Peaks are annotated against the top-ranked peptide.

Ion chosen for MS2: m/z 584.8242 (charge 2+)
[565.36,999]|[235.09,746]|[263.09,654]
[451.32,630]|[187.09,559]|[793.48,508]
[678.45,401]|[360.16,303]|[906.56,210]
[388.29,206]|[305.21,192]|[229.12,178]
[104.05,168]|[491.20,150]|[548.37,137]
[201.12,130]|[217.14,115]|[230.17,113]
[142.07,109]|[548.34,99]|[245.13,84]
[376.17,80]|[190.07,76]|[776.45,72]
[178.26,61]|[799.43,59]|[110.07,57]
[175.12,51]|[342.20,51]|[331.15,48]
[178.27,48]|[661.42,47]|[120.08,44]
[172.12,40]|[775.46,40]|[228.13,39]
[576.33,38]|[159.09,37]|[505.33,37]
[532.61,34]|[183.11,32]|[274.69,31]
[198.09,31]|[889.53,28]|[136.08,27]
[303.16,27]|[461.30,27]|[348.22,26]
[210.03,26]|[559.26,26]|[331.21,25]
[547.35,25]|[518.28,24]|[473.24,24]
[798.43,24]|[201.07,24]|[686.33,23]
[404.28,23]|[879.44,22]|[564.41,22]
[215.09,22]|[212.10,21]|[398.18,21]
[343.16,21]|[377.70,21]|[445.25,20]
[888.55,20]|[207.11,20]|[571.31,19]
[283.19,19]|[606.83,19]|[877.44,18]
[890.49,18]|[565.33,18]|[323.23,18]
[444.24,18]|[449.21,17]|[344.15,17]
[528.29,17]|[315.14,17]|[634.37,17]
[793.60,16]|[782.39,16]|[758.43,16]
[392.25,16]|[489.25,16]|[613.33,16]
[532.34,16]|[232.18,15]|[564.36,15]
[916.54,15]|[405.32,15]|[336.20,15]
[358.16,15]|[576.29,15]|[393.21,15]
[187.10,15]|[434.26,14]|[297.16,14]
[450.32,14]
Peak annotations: {"y1 +K(+304.21)": 451.32, "y2 +N": 565.36, "y3 +L": 678.45, "y4 +D": 793.48, "y5 +L": 906.56, "b2 +MM": 263.09, "b3 +L": 376.17, "b4 +D": 491.20, "y2-H2O": 547.35, "y2-NH3": 548.34, "y3-NH3": 661.42, "y4-H2O": 775.46, "y4-NH3": 776.45, "y5-H2O": 888.55, "y5-NH3": 889.53, "b3-H2O": 358.16, "a2": 235.09, "LD-CO internal": 201.12, "ML-CO internal": 217.14, "LN internal": 228.13, "LD internal": 229.12, "ML internal": 245.13, "LDL internal": 342.20, "DLN internal": 343.16, "MLD internal": 360.16, "MLDL internal": 473.24, "imm. M": 104.05, "whole tag": 305.21}
Match: MMLDLNK(+304.21)
Probability: 98%
Mods: a TMTpro tag on K7
Matched intensity: 68%
Backbone bonds with an ion: 5 of 6
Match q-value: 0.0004
Residues whose order the peaks leave open: none

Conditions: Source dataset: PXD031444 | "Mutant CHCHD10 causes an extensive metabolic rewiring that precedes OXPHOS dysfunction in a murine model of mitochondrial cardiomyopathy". The sample was prepared from Mus musculus. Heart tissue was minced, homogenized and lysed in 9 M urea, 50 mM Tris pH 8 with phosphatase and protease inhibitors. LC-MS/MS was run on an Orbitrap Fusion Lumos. Conditions of this sample: material: heart. Enzymatic digestion was performed using trypsin. Data were collected with HCD fragmentation on Orbitrap Fusion Lumos.